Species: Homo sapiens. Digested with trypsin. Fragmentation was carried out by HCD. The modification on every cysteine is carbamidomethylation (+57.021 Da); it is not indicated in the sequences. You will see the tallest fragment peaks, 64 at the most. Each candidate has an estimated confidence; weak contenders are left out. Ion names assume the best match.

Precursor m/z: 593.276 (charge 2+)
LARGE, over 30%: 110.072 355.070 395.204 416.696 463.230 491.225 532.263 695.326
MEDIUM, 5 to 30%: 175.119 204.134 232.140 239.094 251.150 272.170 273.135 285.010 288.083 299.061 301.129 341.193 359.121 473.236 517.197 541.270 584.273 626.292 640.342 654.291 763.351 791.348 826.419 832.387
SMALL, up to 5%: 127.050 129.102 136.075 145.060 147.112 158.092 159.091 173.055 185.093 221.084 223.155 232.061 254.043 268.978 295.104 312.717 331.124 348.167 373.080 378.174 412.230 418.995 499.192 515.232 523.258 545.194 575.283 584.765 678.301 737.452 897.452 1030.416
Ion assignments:
175.119	y1 +R
232.140	y2 +G
395.204	y3 +Y
532.263	y4 +H
695.326	y5 +Y
348.167	y5^2
832.387	y6 +H
416.696	y6^2
473.236	y7^2 +I
491.225	b4
654.291	b5 +Y
791.348	b6 +H
158.092	y1-NH3
378.174	y3-NH3
515.232	y4-NH3
678.301	y5-NH3
463.230	a4
626.292	a5
763.351	a6
584.273	prec-H2O^2
584.765	prec-NH3^2
223.155	internal-IH-CO
251.150	internal-IH
273.135	internal-HY-CO
301.129	internal-HY
110.072	imm. H
136.075	imm. Y
Candidate sequences:
1. (pyro)-QEIHYHYGR	near certain, 99%
Modified residues: cyclisation to pyroglutamate on the N-terminus | Calculated mass: 1184.5363 Da | Intensity explained: 63% | Stretches of unproven order: Q1-E2